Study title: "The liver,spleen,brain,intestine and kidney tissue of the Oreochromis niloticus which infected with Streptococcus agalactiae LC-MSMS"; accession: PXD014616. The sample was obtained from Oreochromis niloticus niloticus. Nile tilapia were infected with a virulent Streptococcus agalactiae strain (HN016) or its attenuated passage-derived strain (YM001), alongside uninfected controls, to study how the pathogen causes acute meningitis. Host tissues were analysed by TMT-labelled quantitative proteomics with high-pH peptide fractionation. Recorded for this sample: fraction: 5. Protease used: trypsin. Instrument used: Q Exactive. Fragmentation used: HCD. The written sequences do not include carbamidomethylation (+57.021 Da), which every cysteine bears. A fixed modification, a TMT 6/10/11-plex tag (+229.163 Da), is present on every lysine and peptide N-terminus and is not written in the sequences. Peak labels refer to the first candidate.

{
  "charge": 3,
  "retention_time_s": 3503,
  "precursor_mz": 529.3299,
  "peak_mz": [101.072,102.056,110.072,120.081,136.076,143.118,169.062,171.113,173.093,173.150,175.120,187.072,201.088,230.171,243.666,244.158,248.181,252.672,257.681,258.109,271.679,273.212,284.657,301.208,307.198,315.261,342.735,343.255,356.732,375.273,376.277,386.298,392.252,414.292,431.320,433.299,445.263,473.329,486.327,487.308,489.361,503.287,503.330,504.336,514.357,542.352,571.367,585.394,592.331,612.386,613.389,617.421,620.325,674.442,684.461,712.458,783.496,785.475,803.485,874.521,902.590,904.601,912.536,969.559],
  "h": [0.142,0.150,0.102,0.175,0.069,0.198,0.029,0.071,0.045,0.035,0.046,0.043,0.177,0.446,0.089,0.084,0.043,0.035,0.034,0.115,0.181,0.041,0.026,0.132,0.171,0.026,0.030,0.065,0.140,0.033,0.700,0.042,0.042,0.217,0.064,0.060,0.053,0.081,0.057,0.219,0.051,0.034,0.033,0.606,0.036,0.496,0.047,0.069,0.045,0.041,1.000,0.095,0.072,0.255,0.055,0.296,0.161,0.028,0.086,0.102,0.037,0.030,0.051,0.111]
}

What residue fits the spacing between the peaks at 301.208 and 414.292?
They sit 113.084 apart, and that matches leucine or isoleucine (L/I) (residue mass 113.084).

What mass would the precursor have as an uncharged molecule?
Computed: 1584.968 Da. Method: (m/z − 1.00728) × 3.

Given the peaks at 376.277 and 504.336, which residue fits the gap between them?
Delta = 128.059; match: glutamine (Q) (residue mass 128.059).

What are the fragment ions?
| m/z | ion |
|---|---|
| 101.072 | imm(Q) |
| 102.056 | imm(E) |
| 143.118 | int. AV-CO |
| 169.062 | int. EG-H2O |
| 171.113 | int. AV |
| 173.093 | int. AE-CO |
| 187.072 | int. EG |
| 201.088 | int. AE |
| 230.171 | cleaved tag |
| 244.158 | y2-NH3^2 |
| 252.672 | y2^2 |
| 258.109 | int. AEG |
| 273.212 | a1 |
| 301.208 | b1 |
| 376.277 | y1 |
| 386.298 | a2 |
| 414.292 | b2 |
| 486.327 | y2-H2O |
| 487.308 | y2-NH3 |
| 504.336 | y2 |
| 514.357 | a3 |
| 542.352 | b3 |
| 585.394 | a4 |
| 613.389 | b4 |
| 617.421 | y3 |
| 674.442 | y4 |
| 684.461 | a5 |
| 712.458 | b5 |
| 783.496 | b6 |
| 785.475 | y5-H2O |
| 803.485 | y5 |
| 874.521 | y6 |
| 912.536 | b7 |
| 969.559 | b8 |

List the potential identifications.
AIQAVAEGLQK
Assignment confidence: 0.99
Alternative assignments: none in contention

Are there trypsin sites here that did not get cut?
No missed cleavages.